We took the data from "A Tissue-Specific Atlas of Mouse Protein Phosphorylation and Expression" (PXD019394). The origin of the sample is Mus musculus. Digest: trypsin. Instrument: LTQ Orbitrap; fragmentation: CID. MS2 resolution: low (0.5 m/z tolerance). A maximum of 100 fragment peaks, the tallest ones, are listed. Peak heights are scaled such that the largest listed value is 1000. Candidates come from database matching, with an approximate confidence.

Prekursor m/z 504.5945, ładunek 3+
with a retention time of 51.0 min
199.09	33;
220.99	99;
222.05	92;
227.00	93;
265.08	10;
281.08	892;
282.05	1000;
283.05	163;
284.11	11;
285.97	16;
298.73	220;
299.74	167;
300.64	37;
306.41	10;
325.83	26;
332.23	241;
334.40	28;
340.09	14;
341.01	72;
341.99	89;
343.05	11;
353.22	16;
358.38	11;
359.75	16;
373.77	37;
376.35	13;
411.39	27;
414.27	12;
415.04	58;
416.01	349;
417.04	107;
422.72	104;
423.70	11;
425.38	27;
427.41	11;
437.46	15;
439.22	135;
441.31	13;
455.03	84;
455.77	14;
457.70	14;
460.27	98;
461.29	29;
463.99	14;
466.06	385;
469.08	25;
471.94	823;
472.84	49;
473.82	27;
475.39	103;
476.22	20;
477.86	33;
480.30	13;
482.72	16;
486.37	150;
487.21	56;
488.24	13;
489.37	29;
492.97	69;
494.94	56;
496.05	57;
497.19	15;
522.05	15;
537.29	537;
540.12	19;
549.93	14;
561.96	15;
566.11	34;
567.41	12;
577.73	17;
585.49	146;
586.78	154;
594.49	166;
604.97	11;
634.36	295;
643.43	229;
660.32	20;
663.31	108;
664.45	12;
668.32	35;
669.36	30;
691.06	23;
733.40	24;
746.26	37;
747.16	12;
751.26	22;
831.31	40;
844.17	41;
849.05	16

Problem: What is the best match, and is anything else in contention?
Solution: {"ILIVTQT(+79.97)PPYMR": "confident, 99%"}

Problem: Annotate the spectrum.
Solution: y3 469.08, y4 566.11, y5 663.31, y5²⁺ 332.23, y6 844.17, y6²⁺ 422.72, y8²⁺ 537.29, y9²⁺ 586.78, y10²⁺ 643.43, b2 227.00, b4 439.22, b6 668.32, y6-H3PO4 746.26, y6-H3PO4²⁺ 373.77, y10-H2O²⁺ 634.36, b7-H2O 831.31, b7-H2O²⁺ 416.01, a2 199.09, prec-H3PO4³⁺ 471.94, y5 13C 664.45, y6-H3PO4 13C 747.16

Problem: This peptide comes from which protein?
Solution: La-related protein 1 (Larp1, Q6ZQ58), residues 620 to 631.

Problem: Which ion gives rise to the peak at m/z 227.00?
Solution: Ion b2 is the peak at m/z 227.00: the first 2 residues (IL), charge 1+.

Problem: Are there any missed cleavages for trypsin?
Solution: None present.

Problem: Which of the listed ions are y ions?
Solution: y3, y4, y5, y6, y8, y9 and y10.